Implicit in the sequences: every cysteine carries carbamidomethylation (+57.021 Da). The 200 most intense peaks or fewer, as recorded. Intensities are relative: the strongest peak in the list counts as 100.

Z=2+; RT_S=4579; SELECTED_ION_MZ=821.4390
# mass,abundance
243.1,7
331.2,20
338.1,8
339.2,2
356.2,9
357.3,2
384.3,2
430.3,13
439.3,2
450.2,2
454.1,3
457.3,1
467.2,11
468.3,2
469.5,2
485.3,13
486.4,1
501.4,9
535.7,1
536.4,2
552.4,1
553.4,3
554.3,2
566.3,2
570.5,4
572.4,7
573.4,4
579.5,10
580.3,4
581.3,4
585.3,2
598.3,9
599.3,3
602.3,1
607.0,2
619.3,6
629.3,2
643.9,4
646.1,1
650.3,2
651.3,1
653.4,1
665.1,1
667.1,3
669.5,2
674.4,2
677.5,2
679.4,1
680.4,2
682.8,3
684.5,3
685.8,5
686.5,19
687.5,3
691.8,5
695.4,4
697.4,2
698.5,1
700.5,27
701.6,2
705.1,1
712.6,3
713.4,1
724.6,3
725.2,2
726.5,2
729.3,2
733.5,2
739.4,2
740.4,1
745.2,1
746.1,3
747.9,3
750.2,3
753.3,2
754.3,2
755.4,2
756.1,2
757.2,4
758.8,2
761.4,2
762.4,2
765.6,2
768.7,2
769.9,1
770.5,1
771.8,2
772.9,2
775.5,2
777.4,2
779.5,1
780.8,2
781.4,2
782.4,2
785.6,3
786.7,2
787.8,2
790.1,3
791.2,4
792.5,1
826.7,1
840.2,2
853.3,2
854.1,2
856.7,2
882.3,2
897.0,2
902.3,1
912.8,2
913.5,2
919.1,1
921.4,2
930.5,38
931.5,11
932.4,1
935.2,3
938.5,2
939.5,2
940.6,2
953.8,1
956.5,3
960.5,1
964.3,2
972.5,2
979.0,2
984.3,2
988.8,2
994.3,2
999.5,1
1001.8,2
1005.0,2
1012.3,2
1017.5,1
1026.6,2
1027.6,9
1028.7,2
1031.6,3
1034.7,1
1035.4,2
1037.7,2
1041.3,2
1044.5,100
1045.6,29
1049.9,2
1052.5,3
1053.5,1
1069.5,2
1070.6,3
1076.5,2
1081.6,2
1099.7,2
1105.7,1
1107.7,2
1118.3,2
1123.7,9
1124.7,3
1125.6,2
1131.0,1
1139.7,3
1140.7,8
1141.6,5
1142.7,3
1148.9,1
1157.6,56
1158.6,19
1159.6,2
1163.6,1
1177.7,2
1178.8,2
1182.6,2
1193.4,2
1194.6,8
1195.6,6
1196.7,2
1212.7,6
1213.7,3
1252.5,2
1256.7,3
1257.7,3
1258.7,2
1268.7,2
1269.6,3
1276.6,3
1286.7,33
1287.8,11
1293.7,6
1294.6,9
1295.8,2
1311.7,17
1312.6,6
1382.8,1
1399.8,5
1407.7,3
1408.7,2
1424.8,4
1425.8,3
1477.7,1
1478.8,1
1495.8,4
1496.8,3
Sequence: ELLELNDENAAVLAK
Estimated confidence: 99%
Not ruled out: none
Error: +0.8 ppm
Intensity explained: 65%
Backbone bonds with an ion: 11 of 14
Protein match: Uncharacterized protein (mhp468, Q600I7)
Species: Mesomycoplasma hyopneumoniae
Stretches of unproven order: E1-L2, D7-E8, A14-K15
Identified fragments:
243.1	b2
331.2	y3
338.1	b3-H2O
356.2	b3
357.3	b3 isotope
430.3	y4
467.2	b4-H2O
468.3	b4-H2O isotope
485.3	b4
486.4	b4 isotope
501.4	y5
572.4	y6
579.5	y11++
598.3	b5
599.3	b5 isotope
686.5	y7
687.5	y7 isotope
695.4	b6-NH3
700.5	y13++
930.5	y9
931.5	y9 isotope
938.5	b8-H2O
956.5	b8
1026.6	y10-H2O
1027.6	y10-NH3
1028.7	y10-NH3 isotope
1044.5	y10
1045.6	y10 isotope
1052.5	b9-H2O
1053.5	b9-H2O isotope
1070.6	b9
1123.7	b10-H2O
1139.7	y11-H2O
1140.7	y11-NH3
1157.6	y11
1158.6	y11 isotope
1194.6	b11-H2O
1212.7	b11
1213.7	b11 isotope
1268.7	y12-H2O
1286.7	y12
1287.8	y12 isotope
1293.7	b12-H2O
1294.6	b12-NH3
1295.8	b12-NH3 isotope
1311.7	b12
1312.6	b12 isotope
1399.8	y13
1407.7	b13-NH3
1408.7	b13-NH3 isotope
1424.8	b13
1425.8	b13 isotope

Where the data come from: The study's record names Mesomycoplasma hyopneumoniae 232 and Mycoplasma feriruminatoris. Conditions of this sample: strain: 232; material: cells; medium: Hayflick medium without glucose with 0.5% sodium pyruvate; time: 48 h growth. The digesting enzyme was trypsin. Recorded with CID fragmentation (instrument: LTQ Orbitrap Velos). The fragment scans are low resolution (about ±0.5 m/z).